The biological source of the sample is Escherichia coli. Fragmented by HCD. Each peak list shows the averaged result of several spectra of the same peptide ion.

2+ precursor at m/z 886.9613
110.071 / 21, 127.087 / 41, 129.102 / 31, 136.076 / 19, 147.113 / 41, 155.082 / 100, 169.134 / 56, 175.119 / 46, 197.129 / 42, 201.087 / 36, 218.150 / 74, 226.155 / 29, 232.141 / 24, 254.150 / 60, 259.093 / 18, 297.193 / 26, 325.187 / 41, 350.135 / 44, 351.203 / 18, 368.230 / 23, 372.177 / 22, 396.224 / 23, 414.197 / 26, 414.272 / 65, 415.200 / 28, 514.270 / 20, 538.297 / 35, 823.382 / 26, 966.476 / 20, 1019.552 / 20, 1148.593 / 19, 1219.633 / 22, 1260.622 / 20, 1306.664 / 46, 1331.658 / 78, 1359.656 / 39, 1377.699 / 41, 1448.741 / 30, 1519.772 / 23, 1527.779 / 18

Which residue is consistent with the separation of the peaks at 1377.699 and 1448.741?
The gap comes to 71.042. The residue that fits is alanine (A), residue mass 71.037.

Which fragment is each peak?
y1 +K	147.113
y2 +A	218.150
y4 +PV	414.272
y12	1148.593
y13 +A	1219.633
y14 +S	1306.664
y15 +A	1377.699
y16 +A	1448.741
y17 +A	1519.772
b2 +GP	155.082
b3 +V	254.150
b4 +A	325.187
b5 +A	396.224
b16	1359.656
y1-H2O	129.102
a2	127.087
a3	226.155
a4	297.193
a5	368.230
a16	1331.658
internal-PV-CO	169.134
internal-PV	197.129

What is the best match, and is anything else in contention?
GPVAAASAEATPATAAPVAK plus a sodium ion in place of a proton (+21.982 Da), site not determined (very high, 99%)